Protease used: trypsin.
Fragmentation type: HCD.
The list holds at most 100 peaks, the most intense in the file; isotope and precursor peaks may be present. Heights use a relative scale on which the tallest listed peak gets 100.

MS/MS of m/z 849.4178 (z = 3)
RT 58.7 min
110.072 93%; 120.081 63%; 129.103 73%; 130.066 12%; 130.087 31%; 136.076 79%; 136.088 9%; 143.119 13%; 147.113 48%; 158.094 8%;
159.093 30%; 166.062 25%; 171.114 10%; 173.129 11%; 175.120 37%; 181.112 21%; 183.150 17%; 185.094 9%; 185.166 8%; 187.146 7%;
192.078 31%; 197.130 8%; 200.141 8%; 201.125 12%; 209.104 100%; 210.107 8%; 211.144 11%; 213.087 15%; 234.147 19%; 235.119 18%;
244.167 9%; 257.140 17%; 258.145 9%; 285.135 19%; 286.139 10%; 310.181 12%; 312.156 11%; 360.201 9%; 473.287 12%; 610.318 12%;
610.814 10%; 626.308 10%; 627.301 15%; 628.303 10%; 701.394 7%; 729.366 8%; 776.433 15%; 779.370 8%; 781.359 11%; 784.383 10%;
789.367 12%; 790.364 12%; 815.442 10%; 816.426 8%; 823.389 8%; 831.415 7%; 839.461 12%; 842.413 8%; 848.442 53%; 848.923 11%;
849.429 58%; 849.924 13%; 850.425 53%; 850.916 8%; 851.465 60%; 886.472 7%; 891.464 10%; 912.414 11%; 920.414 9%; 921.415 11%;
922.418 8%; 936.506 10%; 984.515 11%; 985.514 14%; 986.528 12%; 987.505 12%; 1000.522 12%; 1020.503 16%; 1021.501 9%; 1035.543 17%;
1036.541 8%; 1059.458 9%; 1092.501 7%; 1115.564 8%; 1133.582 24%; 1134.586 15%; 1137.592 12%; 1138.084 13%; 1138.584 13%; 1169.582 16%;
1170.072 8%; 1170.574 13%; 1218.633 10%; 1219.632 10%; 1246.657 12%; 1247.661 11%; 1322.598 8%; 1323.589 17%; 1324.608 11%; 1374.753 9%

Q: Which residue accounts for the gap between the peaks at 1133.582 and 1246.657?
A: A gap of 113.075 fits leucine or isoleucine (L/I), residue mass 113.084.

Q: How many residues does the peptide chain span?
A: Length: 22 residues.

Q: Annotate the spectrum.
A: 147.113: y1; 234.147: y2; 360.201: y6^2; 776.433: y7; 891.464: y8; 1020.503: y9; 1133.582: y10; 1246.657: y11; 1374.753: y12; 1169.582: y20^2; 209.104: b2; 781.359: b7; 912.414: b8; 1059.458: b9; 129.103: y1-18; 130.087: y1-17; 701.394: y6-18; 1115.564: y10-18; 181.112: a2; 312.156: internal PDV; 110.072: H immonium; 120.081: F immonium; 210.107: b2 13C; 1021.501: y9 13C; 1134.586: y10 13C; 1247.661: y11 13C

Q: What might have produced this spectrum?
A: {"AHPDVFNMM[+15.9949]LQILEDGRLTDSK": "high, 90%", "AHPDVFNM[+15.9949]MLQILEDGRLTDSK": "very low, 10%"}
Too few site-determining ions to place the modification firmly.

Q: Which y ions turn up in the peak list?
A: y1, y2, y6, y7, y8, y9, y10, y11, y12 and y20.

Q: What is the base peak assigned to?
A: The identity of the m/z 209.104 peak is b2: the first 2 residues (AH), charge 1+.

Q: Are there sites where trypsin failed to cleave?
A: missed=1; after R17.